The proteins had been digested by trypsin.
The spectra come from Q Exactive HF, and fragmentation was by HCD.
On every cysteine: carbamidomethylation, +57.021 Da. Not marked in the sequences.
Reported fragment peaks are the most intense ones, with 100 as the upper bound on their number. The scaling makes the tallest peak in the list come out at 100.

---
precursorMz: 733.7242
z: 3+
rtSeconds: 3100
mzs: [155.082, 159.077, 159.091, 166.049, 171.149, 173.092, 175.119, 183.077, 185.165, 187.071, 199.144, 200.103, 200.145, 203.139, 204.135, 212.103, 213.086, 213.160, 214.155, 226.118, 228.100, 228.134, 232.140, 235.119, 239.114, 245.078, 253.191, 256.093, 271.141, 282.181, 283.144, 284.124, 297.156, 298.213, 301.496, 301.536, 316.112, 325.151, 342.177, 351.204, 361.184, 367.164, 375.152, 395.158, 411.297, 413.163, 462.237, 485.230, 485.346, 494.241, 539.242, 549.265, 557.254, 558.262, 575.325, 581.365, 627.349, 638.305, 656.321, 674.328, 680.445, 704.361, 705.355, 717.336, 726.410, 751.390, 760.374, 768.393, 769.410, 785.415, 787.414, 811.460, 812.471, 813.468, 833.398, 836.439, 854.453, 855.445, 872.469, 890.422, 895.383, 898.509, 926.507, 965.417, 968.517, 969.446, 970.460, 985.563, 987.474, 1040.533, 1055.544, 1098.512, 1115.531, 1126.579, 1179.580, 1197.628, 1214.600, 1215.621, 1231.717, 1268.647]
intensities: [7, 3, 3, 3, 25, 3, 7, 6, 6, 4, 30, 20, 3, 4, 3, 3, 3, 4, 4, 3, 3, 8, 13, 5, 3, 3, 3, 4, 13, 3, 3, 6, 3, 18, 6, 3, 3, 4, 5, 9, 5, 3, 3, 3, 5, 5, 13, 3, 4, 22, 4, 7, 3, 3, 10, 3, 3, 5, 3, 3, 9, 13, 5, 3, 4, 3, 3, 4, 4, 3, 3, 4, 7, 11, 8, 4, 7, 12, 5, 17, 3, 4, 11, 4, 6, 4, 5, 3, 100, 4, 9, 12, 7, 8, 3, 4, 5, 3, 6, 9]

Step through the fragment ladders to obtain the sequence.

The neutral mass calculated from the precursor m/z 733.7242 and charge 3+ is 2198.151 Da.

y series, reading in from the C-terminus, initial value water plus a proton (19.018):
y1 175.119: +156.101 = R
y2 232.140: +57.021 = G
y3 361.184: +129.044 = E
y4 462.237: +101.053 = T
y6 704.361: +242.124 = a gap (could be E + L/I, or K + N, in either order)
y7 833.398: +129.037 = E
y8 890.422: +57.024 = G
y9 987.474: +97.052 = P
y10 1115.531: +128.057 = Q
y11 1214.600: +99.069 = V
End of the y ladder to MH+: 984.56 = a gap, left open

b series read N-terminus first; origin at a proton (1.007):
b2 199.144: +198.137 = possibly V + V
b3 298.213: +99.069 = V
b4 411.297: +113.084 = L/I
b? 872.469: +461.172 = a gap, left open
b? 985.563: +113.094 = L/I

Result: [gap 198.137]VL[gap 461.172]LVQPGE[gap 242.124]TEGR, incomplete where a mass is shown. Mass does not tell L from I, so L stands for either.

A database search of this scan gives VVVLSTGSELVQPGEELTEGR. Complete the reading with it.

- VV: calculated 198.137, observed 198.137
- STGSE: calculated 461.176, observed 461.172
- EL: calculated 242.127, observed 242.124
Peptide mass: 2198.143 Da (calculated).

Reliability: 0.99
Identified fragments:
y1	175.119
y2	232.140
y3	361.184
y4	462.237
y6	704.361
y7	833.398
y8	890.422
y9	987.474
y9^2	494.241
y10	1115.531
y11	1214.600
b2	199.144
b3	298.213
b4	411.297
b9	872.469
b10	985.563
y9-H2O^2	485.230
y10-NH3	1098.512
y10-H2O^2	549.265
b6-H2O	581.365
b9-H2O	854.453
a2	171.149
internal-PG	155.082
internal-TG	159.077
internal-VL-CO	185.165
internal-GE	187.071
internal-VL	213.160
internal-QP	226.118
internal-VQ	228.134
internal-PGE	284.124
internal-GEE	316.112
internal-TGSE	375.152